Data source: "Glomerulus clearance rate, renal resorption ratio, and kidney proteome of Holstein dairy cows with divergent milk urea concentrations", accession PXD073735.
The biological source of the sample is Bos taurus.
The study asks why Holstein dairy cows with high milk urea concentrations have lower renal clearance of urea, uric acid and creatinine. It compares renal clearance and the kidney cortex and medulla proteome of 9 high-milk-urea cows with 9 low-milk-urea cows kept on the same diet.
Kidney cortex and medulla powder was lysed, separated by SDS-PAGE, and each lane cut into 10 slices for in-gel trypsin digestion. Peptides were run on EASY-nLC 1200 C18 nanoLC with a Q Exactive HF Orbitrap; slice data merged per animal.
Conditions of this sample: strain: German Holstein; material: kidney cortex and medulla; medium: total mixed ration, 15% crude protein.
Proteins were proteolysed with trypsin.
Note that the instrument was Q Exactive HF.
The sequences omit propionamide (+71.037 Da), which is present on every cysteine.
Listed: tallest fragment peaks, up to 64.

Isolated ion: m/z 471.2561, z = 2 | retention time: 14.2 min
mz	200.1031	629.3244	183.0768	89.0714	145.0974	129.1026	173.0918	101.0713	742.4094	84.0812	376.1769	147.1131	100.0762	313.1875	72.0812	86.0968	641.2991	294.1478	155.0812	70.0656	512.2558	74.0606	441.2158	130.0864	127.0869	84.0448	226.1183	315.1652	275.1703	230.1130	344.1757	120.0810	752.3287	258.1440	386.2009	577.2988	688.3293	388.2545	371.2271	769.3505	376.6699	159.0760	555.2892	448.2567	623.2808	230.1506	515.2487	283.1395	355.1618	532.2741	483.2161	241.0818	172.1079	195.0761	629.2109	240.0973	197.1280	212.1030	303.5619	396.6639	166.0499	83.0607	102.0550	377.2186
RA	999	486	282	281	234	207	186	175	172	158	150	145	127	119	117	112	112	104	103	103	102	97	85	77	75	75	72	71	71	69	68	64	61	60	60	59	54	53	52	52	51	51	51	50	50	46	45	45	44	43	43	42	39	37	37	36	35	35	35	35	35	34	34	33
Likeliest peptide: AQLPQEQK
Conf.: 98%
Next best: none found
PTMs: none | Monoisotopic mass: 940.4978 Da | Protein match: Catenin alpha-1 (CTNNA1, Q3MHM6) | Position in protein: 674-681 | Protein's organism: Bos taurus | Neutral mass: 940.498 Da | Residues whose order the peaks leave open: A1-Q2, Q5-E6
Peak identities:
y(1) 147.1131
y(2) 275.1703
y(4) 532.2741
y(5) 629.3244
y(5) 2+ 315.1652
y(6) 742.4094
b(2) 200.1031
b(3) 313.1875
y(1)-H2O 129.1026
y(1)-NH3 130.0864
y(2)-NH3 258.1440
y(3)-H2O 386.2009
y(4)-NH3 515.2487
b(2)-NH3 183.0768
a(2) 172.1079
internal-PQ 226.1183
internal-PQE 355.1618
internal-PQEQ 483.2161
imm(P) 70.0656
imm(E-H2O) 84.0448
imm(K-NH3) 84.0812
imm(L/I) 86.0968
imm(Q) 101.0713
imm(E) 102.0550